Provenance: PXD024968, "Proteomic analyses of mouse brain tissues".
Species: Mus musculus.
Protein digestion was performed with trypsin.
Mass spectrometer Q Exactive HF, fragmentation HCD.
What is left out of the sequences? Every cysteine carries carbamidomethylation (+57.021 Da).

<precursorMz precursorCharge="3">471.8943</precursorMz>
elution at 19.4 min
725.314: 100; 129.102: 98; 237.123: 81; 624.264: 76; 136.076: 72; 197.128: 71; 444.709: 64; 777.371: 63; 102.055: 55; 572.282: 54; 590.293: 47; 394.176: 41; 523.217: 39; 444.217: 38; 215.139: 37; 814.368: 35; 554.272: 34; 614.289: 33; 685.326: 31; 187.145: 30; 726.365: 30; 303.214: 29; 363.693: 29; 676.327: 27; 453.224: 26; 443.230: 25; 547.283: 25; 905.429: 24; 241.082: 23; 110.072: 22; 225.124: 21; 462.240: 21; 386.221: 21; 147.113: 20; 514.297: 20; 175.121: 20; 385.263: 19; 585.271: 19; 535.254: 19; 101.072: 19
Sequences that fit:
1. KSWSTVTTECSK (prob. 0.99)
Share of listed intensity explained: 34%; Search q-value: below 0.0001; Source protein: Titin (Ttn, A2ASS6); Precursor neutral mass: 1412.661 Da; Stretches of unproven order: K1-T5, C10-S11
What each peak is:
725.314: 100 y6; 129.102: 98 y1-H2O; 237.123: 81 n/a; 624.264: 76 y5; 136.076: 72 n/a; 197.128: 71 n/a; 444.709: 64 n/a; 777.371: 63 n/a; 102.055: 55 imm. E; 572.282: 54 b5-H2O; 590.293: 47 b5; 394.176: 41 y3; 523.217: 39 y4; 444.217: 38 n/a; 215.139: 37 n/a; 814.368: 35 n/a; 554.272: 34 n/a; 614.289: 33 n/a; 685.326: 31 n/a; 187.145: 30 n/a; 726.365: 30 n/a; 303.214: 29 n/a; 363.693: 29 n/a; 676.327: 27 n/a; 453.224: 26 n/a; 443.230: 25 n/a; 547.283: 25 n/a; 905.429: 24 n/a; 241.082: 23 n/a; 110.072: 22 n/a; 225.124: 21 n/a; 462.240: 21 n/a; 386.221: 21 n/a; 147.113: 20 y1; 514.297: 20 n/a; 175.121: 20 n/a; 385.263: 19 n/a; 585.271: 19 n/a; 535.254: 19 n/a; 101.072: 19 n/a
Apparently also in the isolation window: ELTYQTEEDRK, charge 3, m/z 471.23; its peaks: 303.214: y2; 547.283: y4; 676.327: y5; 777.371: y6; 905.429: y7